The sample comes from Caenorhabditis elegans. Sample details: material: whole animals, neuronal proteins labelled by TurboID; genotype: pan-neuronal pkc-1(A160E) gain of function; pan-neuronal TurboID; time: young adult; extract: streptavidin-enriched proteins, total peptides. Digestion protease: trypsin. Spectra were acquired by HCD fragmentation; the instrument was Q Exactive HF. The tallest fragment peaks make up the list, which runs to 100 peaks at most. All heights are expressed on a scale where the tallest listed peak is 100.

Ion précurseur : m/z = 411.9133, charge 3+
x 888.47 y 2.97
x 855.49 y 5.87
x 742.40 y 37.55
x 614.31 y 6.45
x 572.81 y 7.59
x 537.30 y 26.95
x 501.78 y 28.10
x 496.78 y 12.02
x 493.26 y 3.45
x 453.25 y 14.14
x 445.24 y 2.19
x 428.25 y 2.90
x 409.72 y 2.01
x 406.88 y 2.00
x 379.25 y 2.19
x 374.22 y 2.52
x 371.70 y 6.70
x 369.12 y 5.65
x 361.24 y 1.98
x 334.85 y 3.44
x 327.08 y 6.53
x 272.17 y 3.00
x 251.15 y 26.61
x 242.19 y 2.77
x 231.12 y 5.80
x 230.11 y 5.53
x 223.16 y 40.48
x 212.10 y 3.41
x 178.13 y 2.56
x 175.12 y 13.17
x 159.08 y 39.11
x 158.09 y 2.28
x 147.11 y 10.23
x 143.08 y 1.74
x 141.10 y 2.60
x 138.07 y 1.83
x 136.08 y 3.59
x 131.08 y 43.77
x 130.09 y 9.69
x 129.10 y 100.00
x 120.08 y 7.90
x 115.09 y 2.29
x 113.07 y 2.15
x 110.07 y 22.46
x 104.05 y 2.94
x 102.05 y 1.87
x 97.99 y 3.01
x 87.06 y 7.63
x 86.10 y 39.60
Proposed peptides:
- LKHIPRPNMK - 0.90
Mods: none | Formula: C55H96N18O12S | Monoisotopic mass: 1232.7176 Da | Precursor error: +0.4 ppm | Cleavages seen: 5 of 9 | Observed mass: 1232.718 Da | Residues the ladder does not order: P5-M9
Peak identities: {"86.10": "L/I immonium", "87.06": "N immonium", "104.05": "M immonium", "110.07": "H immonium", "129.10": "y1-H2O", "130.09": "y1-NH3", "147.11": "y1", "242.19": "b2", "361.24": "b3-H2O", "371.70": "y6^2", "374.22": "y9^3", "379.25": "b3", "428.25": "y7^2", "496.78": "y8^2", "742.40": "y6", "855.49": "y7"}